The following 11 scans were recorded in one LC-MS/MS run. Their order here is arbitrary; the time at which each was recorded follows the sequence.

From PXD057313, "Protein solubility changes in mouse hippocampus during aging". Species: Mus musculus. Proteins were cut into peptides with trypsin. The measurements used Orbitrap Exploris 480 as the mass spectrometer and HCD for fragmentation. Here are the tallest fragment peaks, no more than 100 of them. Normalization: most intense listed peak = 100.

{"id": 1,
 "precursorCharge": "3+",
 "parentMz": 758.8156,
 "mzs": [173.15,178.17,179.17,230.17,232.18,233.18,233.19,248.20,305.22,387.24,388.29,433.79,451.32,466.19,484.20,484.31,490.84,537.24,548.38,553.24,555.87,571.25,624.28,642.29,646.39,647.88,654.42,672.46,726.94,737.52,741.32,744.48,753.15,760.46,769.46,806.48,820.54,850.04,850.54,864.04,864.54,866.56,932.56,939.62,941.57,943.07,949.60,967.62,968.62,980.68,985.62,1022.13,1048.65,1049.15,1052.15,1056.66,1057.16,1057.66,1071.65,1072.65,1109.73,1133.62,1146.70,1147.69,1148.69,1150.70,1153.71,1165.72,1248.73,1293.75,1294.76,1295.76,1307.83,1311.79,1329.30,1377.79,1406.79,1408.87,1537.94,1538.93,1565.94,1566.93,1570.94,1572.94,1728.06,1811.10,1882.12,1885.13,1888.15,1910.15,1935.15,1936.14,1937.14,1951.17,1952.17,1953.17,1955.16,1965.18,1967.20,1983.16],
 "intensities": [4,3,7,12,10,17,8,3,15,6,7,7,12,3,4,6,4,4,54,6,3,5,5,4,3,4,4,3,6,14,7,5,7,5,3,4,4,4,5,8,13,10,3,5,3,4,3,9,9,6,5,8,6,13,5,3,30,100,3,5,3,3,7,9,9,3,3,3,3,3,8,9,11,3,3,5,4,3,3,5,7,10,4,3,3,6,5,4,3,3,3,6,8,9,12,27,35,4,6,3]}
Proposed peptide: [TMTpro]-K[TMTpro]ETPTEK[TMTpro]PK[TMTpro]
Chance of being right: 0.99
Peak identities:
| m/z | ion |
|---|---|
| 451.32 | y1 |
| 548.38 | y2 |
| 980.68 | y3 |
| 490.84 | y3++ |
| 1109.73 | y4 |
| 1307.83 | y6 |
| 654.42 | y6++ |
| 1408.87 | y7 |
| 1537.94 | y8 |
| 769.46 | y8++ |
| 737.52 | b1 |
| 866.56 | b2 |
| 433.79 | b2++ |
| 967.62 | b3 |
| 484.31 | b3++ |
| 1165.72 | b5 |
| 1294.76 | b6 |
| 647.88 | b6++ |
| 864.04 | b7++ |
| 760.46 | y8-H2O++ |
| 949.60 | b3-H2O |
| 1148.69 | b5-NH3 |
| 939.62 | a3 |
| 753.15 | parent-NH3+++ |
| 305.22 | cleaved tag |
| 864.54 | b7++ iso1 |
| 968.62 | b3 iso1 |
| 1295.76 | b6 iso1 |
| 1538.93 | y8 iso1 |
Eluted at 55.4 min

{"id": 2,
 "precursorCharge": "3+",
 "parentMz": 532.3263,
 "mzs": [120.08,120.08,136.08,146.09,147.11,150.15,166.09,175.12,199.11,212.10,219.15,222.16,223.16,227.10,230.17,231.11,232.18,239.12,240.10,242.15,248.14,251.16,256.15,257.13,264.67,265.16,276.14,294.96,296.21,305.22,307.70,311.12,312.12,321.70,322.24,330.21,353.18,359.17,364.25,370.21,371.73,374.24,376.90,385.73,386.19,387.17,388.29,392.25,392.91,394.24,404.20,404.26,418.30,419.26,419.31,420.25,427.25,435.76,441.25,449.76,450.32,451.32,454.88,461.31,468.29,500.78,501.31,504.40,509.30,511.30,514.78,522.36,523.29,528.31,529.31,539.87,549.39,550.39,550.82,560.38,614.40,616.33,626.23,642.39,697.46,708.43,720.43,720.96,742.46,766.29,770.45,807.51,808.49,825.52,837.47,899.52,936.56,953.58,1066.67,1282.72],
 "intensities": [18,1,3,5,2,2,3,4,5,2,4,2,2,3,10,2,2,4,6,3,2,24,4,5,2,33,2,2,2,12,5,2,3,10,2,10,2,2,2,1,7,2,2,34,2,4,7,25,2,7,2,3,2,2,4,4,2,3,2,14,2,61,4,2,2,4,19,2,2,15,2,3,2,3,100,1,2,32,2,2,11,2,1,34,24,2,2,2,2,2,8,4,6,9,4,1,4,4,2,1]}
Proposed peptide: [TMTpro]-SHIQQFVK[TMTpro]
Chance of being right: 0.99
Peak identities:
| m/z | ion |
|---|---|
| 451.32 | y1 |
| 550.39 | y2 |
| 697.46 | y3 |
| 825.52 | y4 |
| 953.58 | y5 |
| 1066.67 | y6 |
| 392.25 | b1 |
| 529.31 | b2 |
| 265.16 | b2++ |
| 642.39 | b3 |
| 321.70 | b3++ |
| 770.45 | b4 |
| 385.73 | b4++ |
| 449.76 | b5++ |
| 523.29 | b6++ |
| 807.51 | y4-H2O |
| 808.49 | y4-NH3 |
| 936.56 | y5-NH3 |
| 511.30 | b2-H2O |
| 256.15 | b2-H2O++ |
| 441.25 | b5-NH3++ |
| 514.78 | b6-NH3++ |
| 364.25 | a1 |
| 501.31 | a2 |
| 614.40 | a3 |
| 742.46 | a4 |
| 242.15 | int(IQ) |
| 248.14 | int(QF-CO) |
| 257.13 | int(QQ) |
| 276.14 | int(QF) |
| 370.21 | int(IQQ) |
| 404.20 | int(QQF) |
| 120.08 | imm(F) |
| 305.22 | cleaved tag |
Eluted at 76.0 min

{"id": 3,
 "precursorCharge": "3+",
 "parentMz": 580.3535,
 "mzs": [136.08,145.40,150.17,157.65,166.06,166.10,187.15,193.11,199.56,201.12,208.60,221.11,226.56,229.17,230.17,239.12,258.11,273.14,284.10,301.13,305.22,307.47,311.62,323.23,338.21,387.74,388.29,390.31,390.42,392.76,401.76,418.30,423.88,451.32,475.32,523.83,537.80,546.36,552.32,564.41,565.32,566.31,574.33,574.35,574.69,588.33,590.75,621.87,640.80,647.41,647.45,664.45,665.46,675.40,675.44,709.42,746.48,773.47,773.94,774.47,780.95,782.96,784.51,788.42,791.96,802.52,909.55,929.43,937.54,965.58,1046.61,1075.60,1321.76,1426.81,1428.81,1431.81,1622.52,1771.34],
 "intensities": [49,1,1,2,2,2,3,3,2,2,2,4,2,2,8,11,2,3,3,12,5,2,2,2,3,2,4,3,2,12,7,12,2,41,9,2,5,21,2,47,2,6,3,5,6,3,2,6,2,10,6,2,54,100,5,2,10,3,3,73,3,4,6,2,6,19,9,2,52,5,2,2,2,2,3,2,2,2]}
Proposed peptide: [TMTpro]-LGAEVYHTLK[TMTpro]
Chance of being right: 0.99
Peak identities:
| m/z | ion |
|---|---|
| 451.32 | y1 |
| 564.41 | y2 |
| 665.46 | y3 |
| 802.52 | y4 |
| 401.76 | y4++ |
| 965.58 | y5 |
| 1321.76 | y9 |
| 418.30 | b1 |
| 475.32 | b2 |
| 546.36 | b3 |
| 675.40 | b4 |
| 774.47 | b5 |
| 937.54 | b6 |
| 537.80 | b7++ |
| 588.33 | b8++ |
| 647.45 | y3-H2O |
| 784.51 | y4-H2O |
| 392.76 | y4-H2O++ |
| 523.83 | y6-H2O++ |
| 390.31 | a1 |
| 647.41 | a4 |
| 746.48 | a5 |
| 909.55 | a6 |
| 574.35 | parent-H2O+++ |
| 221.11 | int(HT-H2O) |
| 239.12 | int(HT) |
| 258.11 | int(GAE) |
| 273.14 | int(YH-CO) |
| 301.13 | int(YH) |
| 136.08 | imm(Y) |
| 305.22 | cleaved tag |
| 574.69 | parent-H2O+++ iso1 |
Eluted at 89.9 min

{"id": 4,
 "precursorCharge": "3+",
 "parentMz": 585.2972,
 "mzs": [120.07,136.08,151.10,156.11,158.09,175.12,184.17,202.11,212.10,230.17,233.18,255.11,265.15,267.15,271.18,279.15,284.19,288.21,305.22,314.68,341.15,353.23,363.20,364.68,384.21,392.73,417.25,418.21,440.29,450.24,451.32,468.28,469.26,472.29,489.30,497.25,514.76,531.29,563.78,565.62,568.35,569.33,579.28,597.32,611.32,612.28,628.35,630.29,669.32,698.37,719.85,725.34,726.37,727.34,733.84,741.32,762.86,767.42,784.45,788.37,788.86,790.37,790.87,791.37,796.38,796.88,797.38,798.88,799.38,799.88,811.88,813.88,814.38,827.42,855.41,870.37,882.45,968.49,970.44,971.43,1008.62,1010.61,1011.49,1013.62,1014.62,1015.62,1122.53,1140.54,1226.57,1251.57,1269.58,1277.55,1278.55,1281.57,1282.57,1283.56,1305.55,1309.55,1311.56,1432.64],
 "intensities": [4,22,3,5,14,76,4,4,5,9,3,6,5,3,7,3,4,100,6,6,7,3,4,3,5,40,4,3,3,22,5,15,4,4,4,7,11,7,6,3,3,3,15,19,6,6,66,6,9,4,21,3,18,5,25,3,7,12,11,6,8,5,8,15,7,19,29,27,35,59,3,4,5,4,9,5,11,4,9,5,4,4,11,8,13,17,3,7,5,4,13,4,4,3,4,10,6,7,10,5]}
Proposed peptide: [TMTpro]-YEEEDRPNEIR
Chance of being right: 0.99
Peak identities:
| m/z | ion |
|---|---|
| 175.12 | y1 |
| 288.21 | y2 |
| 417.25 | y3 |
| 531.29 | y4 |
| 628.35 | y5 |
| 314.68 | y5++ |
| 784.45 | y6 |
| 392.73 | y6++ |
| 450.24 | y7++ |
| 514.76 | y8++ |
| 579.28 | y9++ |
| 468.28 | b1 |
| 597.32 | b2 |
| 726.37 | b3 |
| 855.41 | b4 |
| 970.44 | b5 |
| 563.78 | b6++ |
| 669.32 | b8++ |
| 733.84 | b9++ |
| 158.09 | y1-NH3 |
| 271.18 | y2-NH3 |
| 611.32 | y5-NH3 |
| 767.42 | y6-NH3 |
| 384.21 | y6-NH3++ |
| 882.45 | y7-NH3 |
| 1011.49 | y8-NH3 |
| 1140.54 | y9-NH3 |
| 1269.58 | y10-NH3 |
| 725.34 | b9-NH3++ |
| 440.29 | a1 |
| 569.33 | a2 |
| 698.37 | a3 |
| 827.42 | a4 |
| 212.10 | int(PN) |
| 341.15 | int(PNE) |
| 497.25 | int(RPNE) |
| 136.08 | imm(Y) |
| 305.22 | cleaved tag |
Eluted at 40.2 min

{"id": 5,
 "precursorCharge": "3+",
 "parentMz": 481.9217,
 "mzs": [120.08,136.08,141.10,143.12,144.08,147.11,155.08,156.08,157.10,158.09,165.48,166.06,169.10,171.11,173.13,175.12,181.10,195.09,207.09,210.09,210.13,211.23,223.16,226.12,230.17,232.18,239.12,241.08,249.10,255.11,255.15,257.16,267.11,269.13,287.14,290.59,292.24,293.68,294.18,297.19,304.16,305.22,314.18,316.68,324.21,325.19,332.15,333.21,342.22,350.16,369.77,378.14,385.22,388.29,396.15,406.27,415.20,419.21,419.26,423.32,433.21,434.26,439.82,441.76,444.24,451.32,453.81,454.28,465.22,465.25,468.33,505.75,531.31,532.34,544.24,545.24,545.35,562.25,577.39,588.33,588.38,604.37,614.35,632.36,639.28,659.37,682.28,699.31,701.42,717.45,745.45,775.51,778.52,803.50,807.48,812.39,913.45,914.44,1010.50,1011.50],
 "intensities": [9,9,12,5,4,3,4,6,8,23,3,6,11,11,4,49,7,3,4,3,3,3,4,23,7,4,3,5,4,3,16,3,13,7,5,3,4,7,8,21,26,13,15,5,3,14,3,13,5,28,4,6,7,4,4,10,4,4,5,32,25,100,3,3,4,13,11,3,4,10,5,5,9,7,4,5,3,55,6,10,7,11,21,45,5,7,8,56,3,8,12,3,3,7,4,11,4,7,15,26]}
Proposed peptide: [TMTpro]-EPTIHEEER
Chance of being right: 0.99
Peak identities:
| m/z | ion |
|---|---|
| 175.12 | y1 |
| 304.16 | y2 |
| 433.21 | y3 |
| 562.25 | y4 |
| 699.31 | y5 |
| 350.16 | y5++ |
| 812.39 | y6 |
| 913.45 | y7 |
| 1010.50 | y8 |
| 505.75 | y8++ |
| 434.26 | b1 |
| 531.31 | b2 |
| 632.36 | b3 |
| 745.45 | b4 |
| 441.76 | b5++ |
| 158.09 | y1-NH3 |
| 287.14 | y2-NH3 |
| 415.20 | y3-H2O |
| 544.24 | y4-H2O |
| 682.28 | y5-NH3 |
| 614.35 | b3-H2O |
| 406.27 | a1 |
| 604.37 | a3 |
| 717.45 | a4 |
| 239.12 | int(HE-CO) |
| 249.10 | int(HE-H2O) |
| 267.11 | int(HE) |
| 378.14 | int(HEE-H2O) |
| 396.15 | int(HEE) |
| 305.22 | cleaved tag |
Eluted at 24.5 min

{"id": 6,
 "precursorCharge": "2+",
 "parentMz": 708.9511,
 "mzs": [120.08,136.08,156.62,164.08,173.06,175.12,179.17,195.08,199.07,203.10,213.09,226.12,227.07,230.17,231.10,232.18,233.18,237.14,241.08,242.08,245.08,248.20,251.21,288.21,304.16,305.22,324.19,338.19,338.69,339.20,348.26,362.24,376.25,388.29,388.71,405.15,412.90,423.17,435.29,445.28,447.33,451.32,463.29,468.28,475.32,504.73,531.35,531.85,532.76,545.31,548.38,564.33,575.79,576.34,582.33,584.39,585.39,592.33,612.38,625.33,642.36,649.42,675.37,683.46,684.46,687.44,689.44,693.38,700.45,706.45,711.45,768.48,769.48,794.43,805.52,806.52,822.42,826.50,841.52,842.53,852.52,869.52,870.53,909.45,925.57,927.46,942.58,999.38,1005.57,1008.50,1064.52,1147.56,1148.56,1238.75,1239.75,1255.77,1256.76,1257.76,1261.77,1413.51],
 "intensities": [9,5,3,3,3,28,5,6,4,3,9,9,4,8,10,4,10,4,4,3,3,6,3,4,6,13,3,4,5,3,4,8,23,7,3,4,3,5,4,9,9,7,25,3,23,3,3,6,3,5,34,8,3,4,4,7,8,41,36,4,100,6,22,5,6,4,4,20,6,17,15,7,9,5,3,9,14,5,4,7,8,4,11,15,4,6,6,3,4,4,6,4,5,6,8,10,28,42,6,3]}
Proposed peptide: [TMTpro]-GLHVGTPK[TMTpro]
Chance of being right: 0.99
Peak identities:
| m/z | ion |
|---|---|
| 451.32 | y1 |
| 548.38 | y2 |
| 649.42 | y3 |
| 706.45 | y4 |
| 805.52 | y5 |
| 942.58 | y6 |
| 362.24 | b1 |
| 475.32 | b2 |
| 612.38 | b3 |
| 711.45 | b4 |
| 768.48 | b5 |
| 869.52 | b6 |
| 531.35 | y2-NH3 |
| 447.33 | a2 |
| 584.39 | a3 |
| 683.46 | a4 |
| 841.52 | a6 |
| 305.22 | cleaved tag |
Eluted at 57.7 min

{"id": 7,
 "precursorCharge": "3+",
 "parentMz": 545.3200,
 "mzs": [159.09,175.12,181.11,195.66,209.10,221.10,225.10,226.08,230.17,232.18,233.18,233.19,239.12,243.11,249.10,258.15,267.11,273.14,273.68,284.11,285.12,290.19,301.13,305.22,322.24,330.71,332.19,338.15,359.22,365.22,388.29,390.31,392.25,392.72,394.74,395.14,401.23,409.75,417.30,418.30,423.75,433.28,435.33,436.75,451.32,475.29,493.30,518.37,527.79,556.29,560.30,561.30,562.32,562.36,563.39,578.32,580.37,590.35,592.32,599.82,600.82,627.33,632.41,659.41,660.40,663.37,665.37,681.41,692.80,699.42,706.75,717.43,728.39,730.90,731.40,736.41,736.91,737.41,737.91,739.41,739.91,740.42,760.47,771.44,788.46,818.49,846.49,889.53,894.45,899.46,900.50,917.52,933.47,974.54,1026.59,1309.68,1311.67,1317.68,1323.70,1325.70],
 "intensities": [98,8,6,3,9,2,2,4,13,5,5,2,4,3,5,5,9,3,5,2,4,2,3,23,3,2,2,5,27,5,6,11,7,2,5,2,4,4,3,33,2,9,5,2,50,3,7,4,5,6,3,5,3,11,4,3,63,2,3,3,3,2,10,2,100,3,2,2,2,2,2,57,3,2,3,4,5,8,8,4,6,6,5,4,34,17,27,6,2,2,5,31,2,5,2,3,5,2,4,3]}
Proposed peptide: [TMTpro]-LQNWAHEK[TMTpro]
Chance of being right: 0.99
Peak identities:
| m/z | ion |
|---|---|
| 451.32 | y1 |
| 580.37 | y2 |
| 717.43 | y3 |
| 359.22 | y3++ |
| 788.46 | y4 |
| 394.74 | y4++ |
| 974.54 | y5 |
| 418.30 | b1 |
| 660.40 | b3 |
| 846.49 | b4 |
| 917.52 | b5 |
| 527.79 | b6++ |
| 592.32 | b7++ |
| 562.36 | y2-H2O |
| 699.42 | y3-H2O |
| 771.44 | y4-NH3 |
| 599.82 | y7-H2O++ |
| 900.50 | b5-NH3 |
| 390.31 | a1 |
| 518.37 | a2 |
| 632.41 | a3 |
| 818.49 | a4 |
| 889.53 | a5 |
| 181.11 | int(AH-CO) |
| 209.10 | int(AH) |
| 239.12 | int(HE-CO) |
| 243.11 | int(QN) |
| 249.10 | int(HE-H2O) |
| 267.11 | int(HE) |
| 273.14 | int(NW-CO) |
| 301.13 | int(NW) |
| 338.15 | int(AHE) |
| 159.09 | imm(W) |
| 305.22 | cleaved tag |
Eluted at 85.9 min

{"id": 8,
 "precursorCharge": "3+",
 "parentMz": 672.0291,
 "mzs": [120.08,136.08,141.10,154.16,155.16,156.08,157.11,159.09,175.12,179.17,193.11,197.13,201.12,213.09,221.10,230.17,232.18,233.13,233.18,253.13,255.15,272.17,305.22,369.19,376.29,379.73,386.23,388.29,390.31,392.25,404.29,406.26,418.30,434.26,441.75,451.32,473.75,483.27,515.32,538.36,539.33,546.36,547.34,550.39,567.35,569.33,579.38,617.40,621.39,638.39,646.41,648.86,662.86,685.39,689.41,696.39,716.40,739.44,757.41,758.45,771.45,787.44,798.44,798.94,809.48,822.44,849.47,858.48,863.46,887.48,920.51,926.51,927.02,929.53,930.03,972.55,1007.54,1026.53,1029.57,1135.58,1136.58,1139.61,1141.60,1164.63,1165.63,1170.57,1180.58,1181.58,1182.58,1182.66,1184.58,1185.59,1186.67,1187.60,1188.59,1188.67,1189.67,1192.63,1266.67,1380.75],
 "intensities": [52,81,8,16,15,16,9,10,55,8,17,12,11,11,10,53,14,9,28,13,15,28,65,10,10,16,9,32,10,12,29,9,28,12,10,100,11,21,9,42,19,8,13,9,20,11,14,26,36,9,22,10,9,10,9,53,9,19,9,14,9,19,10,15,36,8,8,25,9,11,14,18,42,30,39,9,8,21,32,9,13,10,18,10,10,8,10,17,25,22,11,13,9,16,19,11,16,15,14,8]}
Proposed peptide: [TMTpro]-VYEIYGYHM[Oxidation]SK[TMTpro]
Chance of being right: 0.99
Peak identities:
| m/z | ion |
|---|---|
| 451.32 | y1 |
| 538.36 | y2 |
| 685.39 | y3 |
| 404.29 | b1 |
| 567.35 | b2 |
| 696.39 | b3 |
| 809.48 | b4 |
| 972.55 | b5 |
| 1029.57 | b6 |
| 1192.63 | b7 |
| 621.39 | y3-CH4SO |
| 758.45 | y4-CH4SO |
| 1141.60 | y7-CH4SO |
| 1187.60 | y7-H2O |
| 376.29 | a1 |
| 1164.63 | a7 |
| 1007.54 | parent++ |
| 136.08 | imm(Y) |
| 305.22 | cleaved tag |
| 1165.63 | a7 iso1 |
| 1188.59 | y7-H2O iso1 |
Eluted at 88.6 min

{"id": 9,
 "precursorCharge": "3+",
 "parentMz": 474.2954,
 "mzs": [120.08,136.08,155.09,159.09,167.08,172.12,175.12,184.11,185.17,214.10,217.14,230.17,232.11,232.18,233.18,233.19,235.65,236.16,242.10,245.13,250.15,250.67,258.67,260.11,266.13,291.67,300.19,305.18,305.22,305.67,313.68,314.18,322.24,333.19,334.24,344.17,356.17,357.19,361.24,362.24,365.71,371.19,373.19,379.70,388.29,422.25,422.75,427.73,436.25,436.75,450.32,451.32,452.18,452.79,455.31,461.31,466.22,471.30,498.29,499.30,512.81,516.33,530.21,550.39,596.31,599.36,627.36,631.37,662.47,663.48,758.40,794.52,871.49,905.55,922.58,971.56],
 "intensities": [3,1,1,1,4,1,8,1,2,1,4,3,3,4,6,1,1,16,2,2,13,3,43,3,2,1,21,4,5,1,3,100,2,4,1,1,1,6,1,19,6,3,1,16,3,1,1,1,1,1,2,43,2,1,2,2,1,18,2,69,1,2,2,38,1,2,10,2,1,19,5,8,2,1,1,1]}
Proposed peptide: [TMTpro]-GHQMLVK[TMTpro]
Chance of being right: 0.99
Peak identities:
| m/z | ion |
|---|---|
| 451.32 | y1 |
| 550.39 | y2 |
| 663.48 | y3 |
| 794.52 | y4 |
| 922.58 | y5 |
| 362.24 | b1 |
| 499.30 | b2 |
| 250.15 | b2++ |
| 627.36 | b3 |
| 314.18 | b3++ |
| 758.40 | b4 |
| 379.70 | b4++ |
| 871.49 | b5 |
| 436.25 | b5++ |
| 905.55 | y5-NH3 |
| 305.18 | b3-H2O++ |
| 305.67 | b3-NH3++ |
| 371.19 | b4-NH3++ |
| 427.73 | b5-NH3++ |
| 334.24 | a1 |
| 471.30 | a2 |
| 599.36 | a3 |
| 217.14 | int(ML-CO) |
| 232.11 | int(QM-CO) |
| 245.13 | int(ML) |
| 260.11 | int(QM) |
| 266.13 | int(HQ) |
| 373.19 | int(QML) |
| 305.22 | cleaved tag |
| 436.75 | b5++ iso1 |
Eluted at 51.5 min

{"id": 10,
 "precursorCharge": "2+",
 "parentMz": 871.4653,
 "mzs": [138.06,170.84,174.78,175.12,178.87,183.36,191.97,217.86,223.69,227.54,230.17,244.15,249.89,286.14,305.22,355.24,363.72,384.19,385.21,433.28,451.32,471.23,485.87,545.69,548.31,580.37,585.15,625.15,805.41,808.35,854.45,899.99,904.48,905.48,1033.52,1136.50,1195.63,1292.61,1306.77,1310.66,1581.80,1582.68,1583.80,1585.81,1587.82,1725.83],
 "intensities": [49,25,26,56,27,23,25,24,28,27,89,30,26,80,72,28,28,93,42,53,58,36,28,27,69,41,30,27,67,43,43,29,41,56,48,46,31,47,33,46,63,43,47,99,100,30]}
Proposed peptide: [TMTpro]-QDQEVEEEK[TMTpro]
Chance of being right: 0.99
Peak identities:
| m/z | ion |
|---|---|
| 451.32 | y1 |
| 580.37 | y2 |
| 433.28 | b1 |
| 548.31 | b2 |
| 805.41 | b4 |
| 904.48 | b5 |
| 1033.52 | b6 |
| 305.22 | cleaved tag |
Eluted at 51.0 min

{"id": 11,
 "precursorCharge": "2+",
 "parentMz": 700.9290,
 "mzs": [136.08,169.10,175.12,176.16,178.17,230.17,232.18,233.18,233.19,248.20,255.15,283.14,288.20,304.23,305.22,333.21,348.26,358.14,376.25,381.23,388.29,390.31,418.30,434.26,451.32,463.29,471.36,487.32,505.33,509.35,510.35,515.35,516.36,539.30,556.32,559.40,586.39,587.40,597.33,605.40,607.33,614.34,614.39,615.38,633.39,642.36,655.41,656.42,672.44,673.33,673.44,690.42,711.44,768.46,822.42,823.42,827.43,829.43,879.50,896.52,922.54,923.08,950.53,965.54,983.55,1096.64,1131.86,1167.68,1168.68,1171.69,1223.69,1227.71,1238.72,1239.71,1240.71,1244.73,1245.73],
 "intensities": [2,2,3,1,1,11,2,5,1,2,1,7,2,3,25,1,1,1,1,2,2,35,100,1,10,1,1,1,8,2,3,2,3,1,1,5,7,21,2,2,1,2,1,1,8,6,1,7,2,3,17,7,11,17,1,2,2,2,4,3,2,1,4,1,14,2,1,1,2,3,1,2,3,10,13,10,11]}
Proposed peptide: [TMTpro]-ISQGPYK[TMTpro]
Chance of being right: 0.99
Peak identities:
| m/z | ion |
|---|---|
| 451.32 | y1 |
| 614.39 | y2 |
| 711.44 | y3 |
| 768.46 | y4 |
| 896.52 | y5 |
| 983.55 | y6 |
| 418.30 | b1 |
| 505.33 | b2 |
| 633.39 | b3 |
| 690.42 | b4 |
| 950.53 | b6 |
| 879.50 | y5-NH3 |
| 965.54 | y6-H2O |
| 487.32 | b2-H2O |
| 615.38 | b3-H2O |
| 390.31 | a1 |
| 605.40 | a3 |
| 922.54 | a6 |
| 283.14 | int(QGP) |
| 136.08 | imm(Y) |
| 305.22 | cleaved tag |
Eluted at 75.2 min